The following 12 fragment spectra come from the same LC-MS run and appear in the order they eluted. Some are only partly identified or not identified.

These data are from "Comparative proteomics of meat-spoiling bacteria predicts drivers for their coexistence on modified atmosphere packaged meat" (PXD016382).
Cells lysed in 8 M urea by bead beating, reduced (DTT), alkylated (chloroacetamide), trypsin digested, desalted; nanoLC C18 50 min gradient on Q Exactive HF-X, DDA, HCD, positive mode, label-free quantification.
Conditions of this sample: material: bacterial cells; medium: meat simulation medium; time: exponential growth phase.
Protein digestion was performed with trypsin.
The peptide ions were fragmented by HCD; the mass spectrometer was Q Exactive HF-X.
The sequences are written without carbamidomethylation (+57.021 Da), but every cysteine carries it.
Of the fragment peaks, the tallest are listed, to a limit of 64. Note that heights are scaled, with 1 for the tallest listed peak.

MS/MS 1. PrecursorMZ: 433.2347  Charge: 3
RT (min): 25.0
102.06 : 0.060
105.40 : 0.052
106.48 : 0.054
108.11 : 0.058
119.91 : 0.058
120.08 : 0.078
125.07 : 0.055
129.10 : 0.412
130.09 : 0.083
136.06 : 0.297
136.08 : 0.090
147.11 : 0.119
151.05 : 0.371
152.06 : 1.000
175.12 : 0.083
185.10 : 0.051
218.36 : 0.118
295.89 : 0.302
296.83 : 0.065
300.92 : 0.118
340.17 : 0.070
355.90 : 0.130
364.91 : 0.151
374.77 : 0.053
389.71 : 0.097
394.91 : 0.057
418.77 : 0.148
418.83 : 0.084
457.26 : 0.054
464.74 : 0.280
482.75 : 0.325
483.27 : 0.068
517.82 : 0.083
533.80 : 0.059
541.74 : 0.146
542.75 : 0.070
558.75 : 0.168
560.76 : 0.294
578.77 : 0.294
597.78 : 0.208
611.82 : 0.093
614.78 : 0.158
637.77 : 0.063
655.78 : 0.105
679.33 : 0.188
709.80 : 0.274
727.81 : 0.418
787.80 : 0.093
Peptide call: not identified
Precursor neutral mass: 1296.682 Da

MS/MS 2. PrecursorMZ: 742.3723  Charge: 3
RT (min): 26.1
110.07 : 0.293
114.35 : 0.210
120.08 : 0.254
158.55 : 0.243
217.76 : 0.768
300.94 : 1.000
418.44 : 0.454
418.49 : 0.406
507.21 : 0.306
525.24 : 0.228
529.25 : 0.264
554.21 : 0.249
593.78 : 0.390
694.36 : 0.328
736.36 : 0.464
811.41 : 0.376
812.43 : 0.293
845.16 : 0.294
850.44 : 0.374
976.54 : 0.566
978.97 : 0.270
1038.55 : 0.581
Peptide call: no confident match
Precursor neutral mass: 2224.095 Da

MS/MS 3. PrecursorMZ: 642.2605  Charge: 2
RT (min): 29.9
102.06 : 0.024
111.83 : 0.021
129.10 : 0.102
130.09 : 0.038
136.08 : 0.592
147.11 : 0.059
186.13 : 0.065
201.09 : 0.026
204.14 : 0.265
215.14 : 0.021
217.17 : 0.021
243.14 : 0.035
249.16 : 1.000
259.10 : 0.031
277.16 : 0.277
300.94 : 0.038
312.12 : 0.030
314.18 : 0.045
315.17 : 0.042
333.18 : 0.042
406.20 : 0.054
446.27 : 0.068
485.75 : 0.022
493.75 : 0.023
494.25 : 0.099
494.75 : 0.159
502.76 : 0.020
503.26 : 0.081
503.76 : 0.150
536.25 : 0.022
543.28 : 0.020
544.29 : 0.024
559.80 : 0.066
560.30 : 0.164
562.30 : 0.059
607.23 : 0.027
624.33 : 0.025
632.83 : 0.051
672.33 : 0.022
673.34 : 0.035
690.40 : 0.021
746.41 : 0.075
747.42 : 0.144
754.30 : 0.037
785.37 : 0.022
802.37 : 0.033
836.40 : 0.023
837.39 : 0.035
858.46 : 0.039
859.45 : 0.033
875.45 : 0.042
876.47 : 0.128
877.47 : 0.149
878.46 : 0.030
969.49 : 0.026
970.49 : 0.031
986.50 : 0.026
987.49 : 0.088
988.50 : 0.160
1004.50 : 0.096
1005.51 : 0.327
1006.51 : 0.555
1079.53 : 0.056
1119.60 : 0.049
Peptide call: no reliable match
Precursor neutral mass: 1282.506 Da

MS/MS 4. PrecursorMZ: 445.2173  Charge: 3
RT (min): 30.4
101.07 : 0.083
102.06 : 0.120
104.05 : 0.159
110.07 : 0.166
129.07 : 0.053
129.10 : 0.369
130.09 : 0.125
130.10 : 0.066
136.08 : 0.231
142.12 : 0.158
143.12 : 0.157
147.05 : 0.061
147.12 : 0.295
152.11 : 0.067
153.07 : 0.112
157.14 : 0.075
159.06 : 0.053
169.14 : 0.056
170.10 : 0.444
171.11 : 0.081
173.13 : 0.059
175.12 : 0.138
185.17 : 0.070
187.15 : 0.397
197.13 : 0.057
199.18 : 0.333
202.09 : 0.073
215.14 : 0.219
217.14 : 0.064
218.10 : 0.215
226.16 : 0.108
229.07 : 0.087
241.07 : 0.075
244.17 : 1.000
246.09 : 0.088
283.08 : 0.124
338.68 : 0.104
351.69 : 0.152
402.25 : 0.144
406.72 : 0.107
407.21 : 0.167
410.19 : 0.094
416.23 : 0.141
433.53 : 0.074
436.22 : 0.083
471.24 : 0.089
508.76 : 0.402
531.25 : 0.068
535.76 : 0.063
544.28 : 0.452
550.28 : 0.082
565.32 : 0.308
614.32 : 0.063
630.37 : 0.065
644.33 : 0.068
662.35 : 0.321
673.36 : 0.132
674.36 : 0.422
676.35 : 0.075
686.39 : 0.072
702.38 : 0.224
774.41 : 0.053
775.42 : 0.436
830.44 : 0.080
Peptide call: none found
Precursor neutral mass: 1332.630 Da

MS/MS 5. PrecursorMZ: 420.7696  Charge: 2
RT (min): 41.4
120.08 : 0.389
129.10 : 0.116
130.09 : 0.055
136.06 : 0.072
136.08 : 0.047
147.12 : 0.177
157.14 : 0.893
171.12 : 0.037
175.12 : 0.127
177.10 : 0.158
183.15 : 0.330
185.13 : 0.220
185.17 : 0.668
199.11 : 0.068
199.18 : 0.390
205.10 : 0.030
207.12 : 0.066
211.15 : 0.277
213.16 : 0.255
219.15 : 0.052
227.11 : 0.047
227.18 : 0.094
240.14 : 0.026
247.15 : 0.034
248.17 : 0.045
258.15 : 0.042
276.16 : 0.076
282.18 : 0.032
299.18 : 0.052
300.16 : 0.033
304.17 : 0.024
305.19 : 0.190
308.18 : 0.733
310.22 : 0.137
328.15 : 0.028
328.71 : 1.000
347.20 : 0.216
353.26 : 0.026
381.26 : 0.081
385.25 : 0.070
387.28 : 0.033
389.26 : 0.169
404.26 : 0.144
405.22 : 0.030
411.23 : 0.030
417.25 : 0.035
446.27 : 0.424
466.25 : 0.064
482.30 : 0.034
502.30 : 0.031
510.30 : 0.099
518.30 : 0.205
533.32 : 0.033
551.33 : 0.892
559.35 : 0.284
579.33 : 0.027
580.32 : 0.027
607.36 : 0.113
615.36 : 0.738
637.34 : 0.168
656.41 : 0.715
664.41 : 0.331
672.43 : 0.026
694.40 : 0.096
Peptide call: ALPLVAEK (near certain, 99%)
Protein: Asp23/Gls24 family envelope stress response protein (BTBSAS_100034, A0A1D2KQA6) | Precursor neutral mass: 839.525 Da | Residues the ladder does not order: none
Peak annotations:
y1-H2O 129.10
y1-NH3 130.09
y1 147.12
a2 157.14
b2 185.13
y2-H2O 258.15
y2 276.16
b3 282.18
int(VAE) 300.16
int(PLV) 310.22
y6(2+) 328.71
y3 347.20
int(PLVA) 381.26
y7(2+) 385.25
y4 446.27
int(PLVAE) 510.30
y5 559.35
y6 656.41

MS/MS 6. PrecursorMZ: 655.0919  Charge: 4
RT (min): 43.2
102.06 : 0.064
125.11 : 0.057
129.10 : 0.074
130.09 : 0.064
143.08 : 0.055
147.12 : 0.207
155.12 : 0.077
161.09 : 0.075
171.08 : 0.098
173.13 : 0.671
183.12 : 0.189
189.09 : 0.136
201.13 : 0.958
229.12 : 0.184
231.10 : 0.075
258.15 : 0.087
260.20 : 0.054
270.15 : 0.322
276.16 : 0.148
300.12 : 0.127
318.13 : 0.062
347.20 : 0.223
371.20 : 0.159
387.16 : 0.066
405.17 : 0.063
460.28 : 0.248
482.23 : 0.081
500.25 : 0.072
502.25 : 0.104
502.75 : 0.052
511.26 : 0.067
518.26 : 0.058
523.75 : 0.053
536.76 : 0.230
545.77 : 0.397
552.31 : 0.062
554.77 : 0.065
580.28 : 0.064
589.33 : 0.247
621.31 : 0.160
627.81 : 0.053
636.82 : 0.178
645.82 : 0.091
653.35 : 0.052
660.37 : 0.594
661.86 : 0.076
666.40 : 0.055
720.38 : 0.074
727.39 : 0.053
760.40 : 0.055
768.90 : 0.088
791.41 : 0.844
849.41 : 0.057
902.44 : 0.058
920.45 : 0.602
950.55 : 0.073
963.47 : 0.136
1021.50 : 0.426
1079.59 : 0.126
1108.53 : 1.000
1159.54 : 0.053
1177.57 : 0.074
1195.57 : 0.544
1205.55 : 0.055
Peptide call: unknown
Precursor neutral mass: 2616.338 Da

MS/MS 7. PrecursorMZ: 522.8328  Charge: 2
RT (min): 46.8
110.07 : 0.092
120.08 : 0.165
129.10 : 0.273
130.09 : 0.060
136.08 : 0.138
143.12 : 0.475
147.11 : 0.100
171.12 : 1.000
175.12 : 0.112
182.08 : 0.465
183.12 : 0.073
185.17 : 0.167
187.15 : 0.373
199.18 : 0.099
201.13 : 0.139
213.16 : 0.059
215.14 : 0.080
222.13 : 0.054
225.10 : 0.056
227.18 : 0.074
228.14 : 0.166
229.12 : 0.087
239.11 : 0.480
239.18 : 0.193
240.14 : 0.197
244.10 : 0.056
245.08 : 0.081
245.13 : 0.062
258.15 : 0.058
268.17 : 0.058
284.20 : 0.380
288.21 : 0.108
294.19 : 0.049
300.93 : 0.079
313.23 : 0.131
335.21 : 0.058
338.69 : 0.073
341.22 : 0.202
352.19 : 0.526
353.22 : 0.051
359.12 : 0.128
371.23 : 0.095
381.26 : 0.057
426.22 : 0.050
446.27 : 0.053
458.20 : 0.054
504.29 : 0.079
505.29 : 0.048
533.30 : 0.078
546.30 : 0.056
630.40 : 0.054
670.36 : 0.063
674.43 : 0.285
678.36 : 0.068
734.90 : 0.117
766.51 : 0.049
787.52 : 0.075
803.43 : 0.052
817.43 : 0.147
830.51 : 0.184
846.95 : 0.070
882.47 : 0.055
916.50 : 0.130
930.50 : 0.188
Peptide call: EKLPGIIFK (toss-up, 60%) or anything else (toss-up, 40%)
Precursor neutral mass: 1043.651 Da
Peak annotations:
immonium F 120.08
y1-H2O 129.10
y1-NH3 130.09
y1 147.11
b2-H2O 240.14
b2 258.15
y2 294.19
b3-H2O 353.22
b3 371.23
y6 674.43
y7 787.52

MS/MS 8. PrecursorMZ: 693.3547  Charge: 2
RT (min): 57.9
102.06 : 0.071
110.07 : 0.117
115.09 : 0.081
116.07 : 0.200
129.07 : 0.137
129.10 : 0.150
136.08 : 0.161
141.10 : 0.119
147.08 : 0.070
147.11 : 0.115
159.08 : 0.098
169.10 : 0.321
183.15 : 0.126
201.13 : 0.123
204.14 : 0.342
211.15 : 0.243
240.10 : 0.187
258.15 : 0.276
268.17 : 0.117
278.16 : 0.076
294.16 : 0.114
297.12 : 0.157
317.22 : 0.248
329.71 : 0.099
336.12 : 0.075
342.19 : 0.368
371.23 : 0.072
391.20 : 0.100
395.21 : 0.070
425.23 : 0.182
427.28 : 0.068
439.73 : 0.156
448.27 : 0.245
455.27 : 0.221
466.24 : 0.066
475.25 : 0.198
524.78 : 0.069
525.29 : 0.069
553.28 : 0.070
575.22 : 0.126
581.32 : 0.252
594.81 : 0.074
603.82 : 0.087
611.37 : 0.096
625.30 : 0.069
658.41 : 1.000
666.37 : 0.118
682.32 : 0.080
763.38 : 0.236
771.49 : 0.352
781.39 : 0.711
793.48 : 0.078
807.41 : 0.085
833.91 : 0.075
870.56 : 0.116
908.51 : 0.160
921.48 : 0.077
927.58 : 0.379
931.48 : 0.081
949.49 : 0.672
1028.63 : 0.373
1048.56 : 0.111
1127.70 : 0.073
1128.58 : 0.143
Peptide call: EQGYDVIGVFMK (very likely, 90%)
Protein: tRNA-specific 2-thiouridylase MnmA (mnmA, A0A1D2KJ03) | Precursor neutral mass: 1384.695 Da | Residues the ladder does not order: E1-Q2, G3-Y4, V6-I7, G8-V9
Peak annotations:
a1 102.06
y1-H2O 129.10
immonium Y 136.08
y1 147.11
b2-H2O 240.10
y2 278.16
b3-H2O 297.12
y3 425.23
b5-H2O 575.22
y5 581.32
y7 793.48
y8 908.51
y10 1128.58

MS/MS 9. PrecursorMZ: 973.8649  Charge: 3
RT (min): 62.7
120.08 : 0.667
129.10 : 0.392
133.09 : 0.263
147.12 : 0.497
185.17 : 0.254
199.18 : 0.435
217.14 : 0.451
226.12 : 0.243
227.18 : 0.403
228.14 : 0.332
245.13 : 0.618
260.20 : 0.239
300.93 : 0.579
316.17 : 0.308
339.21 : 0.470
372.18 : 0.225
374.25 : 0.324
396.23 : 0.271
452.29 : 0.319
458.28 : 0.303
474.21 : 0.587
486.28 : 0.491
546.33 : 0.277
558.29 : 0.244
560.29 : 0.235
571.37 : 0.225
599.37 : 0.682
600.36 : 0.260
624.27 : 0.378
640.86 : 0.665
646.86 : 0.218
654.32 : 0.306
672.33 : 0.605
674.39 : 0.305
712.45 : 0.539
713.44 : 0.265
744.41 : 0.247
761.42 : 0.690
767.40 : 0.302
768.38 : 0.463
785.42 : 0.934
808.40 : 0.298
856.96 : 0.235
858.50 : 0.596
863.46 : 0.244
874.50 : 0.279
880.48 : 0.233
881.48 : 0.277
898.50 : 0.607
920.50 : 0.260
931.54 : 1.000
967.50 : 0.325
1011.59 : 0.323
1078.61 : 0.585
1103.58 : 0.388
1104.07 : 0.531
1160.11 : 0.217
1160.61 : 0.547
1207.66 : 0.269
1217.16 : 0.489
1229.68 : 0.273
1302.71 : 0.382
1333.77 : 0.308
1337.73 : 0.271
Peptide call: no reliable match
Precursor neutral mass: 2918.573 Da
Part of the spectrum fits: FPAGLLIGEIKDVENDQFGLSQTANIK [z=3] - b3 316.17, y6 674.39, y8 874.50, b9 898.50, b10 1011.59

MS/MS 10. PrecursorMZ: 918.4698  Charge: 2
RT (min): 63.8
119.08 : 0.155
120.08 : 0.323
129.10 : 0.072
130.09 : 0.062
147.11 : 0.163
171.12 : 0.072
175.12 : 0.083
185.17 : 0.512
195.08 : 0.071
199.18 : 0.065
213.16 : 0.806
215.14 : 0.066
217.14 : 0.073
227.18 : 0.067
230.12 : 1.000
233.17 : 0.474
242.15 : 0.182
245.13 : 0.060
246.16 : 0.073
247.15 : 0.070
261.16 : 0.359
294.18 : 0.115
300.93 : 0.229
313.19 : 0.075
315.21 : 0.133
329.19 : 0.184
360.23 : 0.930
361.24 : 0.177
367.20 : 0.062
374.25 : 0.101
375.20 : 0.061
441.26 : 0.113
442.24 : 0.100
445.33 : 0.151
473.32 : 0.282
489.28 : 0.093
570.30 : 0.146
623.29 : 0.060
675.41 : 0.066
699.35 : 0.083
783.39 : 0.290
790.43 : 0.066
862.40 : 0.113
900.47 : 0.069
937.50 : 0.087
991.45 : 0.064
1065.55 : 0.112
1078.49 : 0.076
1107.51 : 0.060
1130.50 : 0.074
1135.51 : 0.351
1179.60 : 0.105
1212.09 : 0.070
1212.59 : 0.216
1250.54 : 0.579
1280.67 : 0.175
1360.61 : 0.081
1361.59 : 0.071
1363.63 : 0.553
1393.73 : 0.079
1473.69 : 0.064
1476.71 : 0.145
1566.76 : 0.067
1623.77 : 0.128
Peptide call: unknown
Precursor neutral mass: 1834.925 Da

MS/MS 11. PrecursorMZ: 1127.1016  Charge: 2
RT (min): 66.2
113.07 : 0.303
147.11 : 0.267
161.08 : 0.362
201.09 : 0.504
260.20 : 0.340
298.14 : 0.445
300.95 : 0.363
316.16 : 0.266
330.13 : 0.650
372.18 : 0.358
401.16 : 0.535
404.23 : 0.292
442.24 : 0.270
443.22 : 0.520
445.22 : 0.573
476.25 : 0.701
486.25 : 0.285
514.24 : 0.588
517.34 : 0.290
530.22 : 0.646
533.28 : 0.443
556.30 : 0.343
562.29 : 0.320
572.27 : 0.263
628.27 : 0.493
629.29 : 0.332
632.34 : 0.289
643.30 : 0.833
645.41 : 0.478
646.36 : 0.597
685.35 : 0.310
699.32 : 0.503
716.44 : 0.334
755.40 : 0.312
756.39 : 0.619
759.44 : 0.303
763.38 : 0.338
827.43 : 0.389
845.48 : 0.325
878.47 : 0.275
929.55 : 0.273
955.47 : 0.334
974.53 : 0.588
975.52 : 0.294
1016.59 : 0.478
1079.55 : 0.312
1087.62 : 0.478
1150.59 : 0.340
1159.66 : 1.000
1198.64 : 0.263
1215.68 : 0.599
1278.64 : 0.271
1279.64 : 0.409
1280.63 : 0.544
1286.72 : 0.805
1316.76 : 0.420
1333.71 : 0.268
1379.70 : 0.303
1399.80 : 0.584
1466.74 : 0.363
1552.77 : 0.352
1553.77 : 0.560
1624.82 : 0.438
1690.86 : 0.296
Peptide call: none found
Precursor neutral mass: 2252.189 Da

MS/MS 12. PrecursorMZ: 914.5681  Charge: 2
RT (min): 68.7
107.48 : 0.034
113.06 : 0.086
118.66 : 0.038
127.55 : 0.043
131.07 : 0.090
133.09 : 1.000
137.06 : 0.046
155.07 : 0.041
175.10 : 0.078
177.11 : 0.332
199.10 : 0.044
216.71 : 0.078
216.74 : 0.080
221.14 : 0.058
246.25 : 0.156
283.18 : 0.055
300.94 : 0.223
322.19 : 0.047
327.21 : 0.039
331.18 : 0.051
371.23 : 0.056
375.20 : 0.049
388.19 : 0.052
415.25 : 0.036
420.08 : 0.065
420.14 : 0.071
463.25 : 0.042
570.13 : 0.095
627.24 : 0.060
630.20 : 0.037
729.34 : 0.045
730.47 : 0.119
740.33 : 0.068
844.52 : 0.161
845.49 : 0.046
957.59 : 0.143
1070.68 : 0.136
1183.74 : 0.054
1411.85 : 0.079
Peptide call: no reliable match
Precursor neutral mass: 1827.122 Da